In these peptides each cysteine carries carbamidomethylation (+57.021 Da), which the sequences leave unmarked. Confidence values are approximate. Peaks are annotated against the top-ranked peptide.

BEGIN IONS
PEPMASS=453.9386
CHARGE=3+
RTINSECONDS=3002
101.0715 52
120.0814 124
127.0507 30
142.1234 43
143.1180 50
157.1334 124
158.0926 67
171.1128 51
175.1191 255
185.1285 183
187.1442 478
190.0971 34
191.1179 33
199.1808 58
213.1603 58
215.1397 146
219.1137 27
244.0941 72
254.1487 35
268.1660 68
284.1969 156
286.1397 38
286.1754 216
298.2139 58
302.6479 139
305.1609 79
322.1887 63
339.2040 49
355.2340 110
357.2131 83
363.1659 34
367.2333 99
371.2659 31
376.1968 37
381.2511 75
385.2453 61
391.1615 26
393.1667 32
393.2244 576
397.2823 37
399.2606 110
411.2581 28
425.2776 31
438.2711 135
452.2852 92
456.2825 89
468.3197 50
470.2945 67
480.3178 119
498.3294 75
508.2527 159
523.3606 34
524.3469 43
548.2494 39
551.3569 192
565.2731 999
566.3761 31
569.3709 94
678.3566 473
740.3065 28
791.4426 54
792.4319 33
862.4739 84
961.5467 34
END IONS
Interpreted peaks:
120.08	Imm-F
143.12	internal VA-CO
157.13	internal IA-CO
158.09	y1-NH3
171.11	internal VA
175.12	y1
185.13	internal IA
187.14	a2
191.12	internal AF-CO
213.16	internal LV
215.14	b2
219.11	internal AF
244.09	internal GDA
268.17	b3-H2O
284.20	internal ALV
286.14	internal IGD
286.18	b3
298.21	internal IAL
305.16	y2-NH3
322.19	y2
355.23	internal ALVA
371.27	a4
376.20	y3-NH3
381.25	b4-H2O
391.16	internal GDAF
393.22	y3
397.28	internal IALV
399.26	b4
480.32	b5-H2O
498.33	b5
508.25	y4
548.25	y5-NH3
551.36	b6-H2O
565.27	y5
569.37	b6
678.36	y6
791.44	y7
862.47	y8
961.55	y9
Proposed peptide: TIALVAIIGDAFR (high, 99%)
Precursor mass error: +1.3 ppm
Share of listed intensity explained: 80%
Backbone bonds with an ion: 11 of 12

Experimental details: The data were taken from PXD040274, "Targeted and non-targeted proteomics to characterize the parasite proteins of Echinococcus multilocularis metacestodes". This sample is of Echinococcus multilocularis origin. Experimental condition: material: metacestode vesicle tissue; method: nanoLC C18, Q Exactive, data-dependent label-free. Digestion: trypsin. Peptide fragmentation: HCD.